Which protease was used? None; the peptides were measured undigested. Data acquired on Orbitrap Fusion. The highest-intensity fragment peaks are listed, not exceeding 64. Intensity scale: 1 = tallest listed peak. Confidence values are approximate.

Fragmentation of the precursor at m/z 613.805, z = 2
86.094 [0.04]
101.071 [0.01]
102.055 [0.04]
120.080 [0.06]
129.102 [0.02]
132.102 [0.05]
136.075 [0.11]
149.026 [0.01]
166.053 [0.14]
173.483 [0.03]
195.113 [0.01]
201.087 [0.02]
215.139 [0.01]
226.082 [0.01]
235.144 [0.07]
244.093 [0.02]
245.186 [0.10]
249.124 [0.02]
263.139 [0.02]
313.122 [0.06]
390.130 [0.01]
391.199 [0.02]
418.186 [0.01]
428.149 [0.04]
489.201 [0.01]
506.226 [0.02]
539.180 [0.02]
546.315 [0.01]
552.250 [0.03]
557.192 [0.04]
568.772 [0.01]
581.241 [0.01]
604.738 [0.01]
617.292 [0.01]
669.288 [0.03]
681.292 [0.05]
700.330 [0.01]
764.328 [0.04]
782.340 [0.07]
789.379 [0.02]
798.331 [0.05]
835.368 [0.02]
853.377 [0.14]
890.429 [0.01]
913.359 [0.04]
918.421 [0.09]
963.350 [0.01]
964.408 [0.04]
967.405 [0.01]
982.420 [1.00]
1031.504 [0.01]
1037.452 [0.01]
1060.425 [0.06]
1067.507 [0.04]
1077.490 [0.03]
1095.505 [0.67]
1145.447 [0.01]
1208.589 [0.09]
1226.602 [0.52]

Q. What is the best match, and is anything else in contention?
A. KM(+15.99)FEETAELL
How sure: secure, 99%

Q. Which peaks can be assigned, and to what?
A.
132.102	y1
245.186	y2
546.315	y5
552.250	b4
681.292	b5
782.340	b6
853.377	b7
982.420	b8
1095.505	b9
617.292	b5-CH4SO
764.328	b6-H2O
789.379	b7-CH4SO
835.368	b7-H2O
418.186	b7-H2O++
918.421	b8-CH4SO
964.408	b8-H2O
1031.504	b9-CH4SO
1077.490	b9-H2O
1067.507	a9
1226.602	precursor
201.087	int. AE
102.055	E immonium
120.080	F immonium
Probable second peptide in the scan: YVQDYEDFM(+15.99), 2+, precursor 613.24. Ions: y1 166.053, b2 263.139, y2 313.122, b3 391.199, y3 428.149, b4 506.226, y4 557.192, b5 669.288, b6 798.331, b7 913.359, b8 1060.425